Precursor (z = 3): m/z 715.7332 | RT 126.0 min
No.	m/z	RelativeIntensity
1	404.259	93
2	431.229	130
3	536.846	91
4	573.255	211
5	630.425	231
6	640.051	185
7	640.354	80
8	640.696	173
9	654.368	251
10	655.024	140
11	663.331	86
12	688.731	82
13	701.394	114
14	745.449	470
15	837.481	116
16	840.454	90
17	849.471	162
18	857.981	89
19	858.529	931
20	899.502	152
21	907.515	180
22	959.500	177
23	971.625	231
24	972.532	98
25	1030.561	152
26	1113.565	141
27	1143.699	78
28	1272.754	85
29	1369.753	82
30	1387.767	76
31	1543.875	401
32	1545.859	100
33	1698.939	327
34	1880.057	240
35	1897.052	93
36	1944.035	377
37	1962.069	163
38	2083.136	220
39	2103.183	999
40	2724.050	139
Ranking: {"AIM[Oxidation]VK[Carbamyl]GVDEATIIDILTKR": 0.90}
Modifications: oxidation on M3 and carbamylation on K5 | Molecular formula: C93H165N25O30S | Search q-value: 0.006 | Protein's organism: Homo sapiens | Stretches of unproven order: A1-M3, K5-V7, A10-T11, T17-R19
Fragment ions: 858.529 -> y7, 745.449 -> y6, 1944.035 -> y17-17, 630.425 -> y5, 971.625 -> y8, 907.515 -> y16(2+), 849.471 -> y15-17(2+), 431.229 -> b4, 404.259 -> y3, 1897.052 -> y17-64, 857.981 -> y15(2+), 1272.754 -> y11, 1369.753 -> y12-18, 1143.699 -> y10, 1387.767 -> y12

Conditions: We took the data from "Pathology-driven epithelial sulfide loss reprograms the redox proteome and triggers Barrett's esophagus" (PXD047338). The sample is from Homo sapiens. Sample details: material: esophageal biopsy. Protease for the digest: trypsin. Instrument = timsTOF Pro 2.